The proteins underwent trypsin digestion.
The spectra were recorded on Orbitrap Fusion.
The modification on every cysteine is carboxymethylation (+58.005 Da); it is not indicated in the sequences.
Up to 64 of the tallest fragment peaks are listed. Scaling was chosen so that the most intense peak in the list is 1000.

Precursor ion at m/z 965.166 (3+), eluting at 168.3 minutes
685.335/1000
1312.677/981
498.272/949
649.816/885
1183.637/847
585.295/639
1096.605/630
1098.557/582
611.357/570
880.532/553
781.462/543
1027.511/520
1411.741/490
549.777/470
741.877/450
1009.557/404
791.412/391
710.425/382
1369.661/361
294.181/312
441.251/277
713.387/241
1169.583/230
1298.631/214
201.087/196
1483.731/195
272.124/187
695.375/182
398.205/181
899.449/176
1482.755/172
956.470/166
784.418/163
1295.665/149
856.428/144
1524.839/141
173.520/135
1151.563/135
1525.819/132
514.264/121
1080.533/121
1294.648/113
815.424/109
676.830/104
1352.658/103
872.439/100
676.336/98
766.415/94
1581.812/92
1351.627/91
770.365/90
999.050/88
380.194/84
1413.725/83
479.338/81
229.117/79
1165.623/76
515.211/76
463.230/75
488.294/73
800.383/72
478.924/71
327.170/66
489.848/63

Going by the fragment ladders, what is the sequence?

The precursor is at m/z 965.166, its charge is 3+, and its neutral mass is 2892.476 Da.

In the y series, reading runs from the C-terminus and begins at water plus a proton (19.018):
y2 294.181: +275.163 = perhaps F + K (order unknown)
y3 441.251: +147.070 = F
y4 498.272: +57.021 = G
y5 611.357: +113.085 = L/I
y6 710.425: +99.068 = V
y7 781.462: +71.037 = A
y8 880.532: +99.070 = V
y10 1096.605: +216.073 = perhaps D + T, or E + S (order unknown)
y11 1183.637: +87.032 = S
y12 1312.677: +129.040 = E
y13 1411.741: +99.064 = V
y14 1524.839: +113.098 = L/I
The whole peptide (MH+) lies 1368.64 above the last y ion, matching an unread stretch

b series, reading in from the N-terminus, initial value a proton (1.007):
b ion 327.170: +326.163 = an unread stretch
b ion 398.205: +71.035 = A
b ion 713.387: +315.182 = an unread stretch
b ion 784.418: +71.031 = A
b ion 899.449: +115.031 = D
b ion 956.470: +57.021 = G
b ion 1027.511: +71.041 = A
b ion 1098.557: +71.046 = A
b ion 1169.583: +71.026 = A
b ion 1298.631: +129.048 = E
b ion 1369.661: +71.030 = A
b ion 1482.755: +113.094 = L/I
b ion 1581.812: +99.057 = V

Sequence with mass gaps: [gap 326.163]A[gap 315.182]ADGAAAEALVES[gap 216.073]VAVLGF[gap 275.163]. I and L are not distinguished.

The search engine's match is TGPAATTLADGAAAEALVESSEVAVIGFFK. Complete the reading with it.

326.163 = TGPA (calculated 326.159)
315.182 = TTL (calculated 315.179)
216.073 = SE (calculated 216.075)
275.163 = FK (calculated 275.163)
Peptide mass: 2892.476 Da (calculated).

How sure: secure
Fragment matches: {"294.181": "y2", "441.251": "y3", "498.272": "y4", "611.357": "y5", "710.425": "y6", "781.462": "y7", "880.532": "y8", "1096.605": "y10", "1183.637": "y11", "1312.677": "y12", "1411.741": "y13", "1524.839": "y14", "327.170": "b4", "398.205": "b5", "713.387": "b8", "784.418": "b9", "899.449": "b10", "956.470": "b11", "1027.511": "b12", "1098.557": "b13", "1169.583": "b14", "1298.631": "b15", "1369.661": "b16", "1482.755": "b17", "1581.812": "b18", "1165.623": "y11-H2O", "1295.665": "y12-NH3", "380.194": "b5-H2O", "695.375": "b8-H2O", "766.415": "b9-H2O", "1080.533": "b13-H2O", "1151.563": "b14-H2O", "201.087": "internal-AE", "229.117": "internal-VE", "272.124": "internal-AAE"}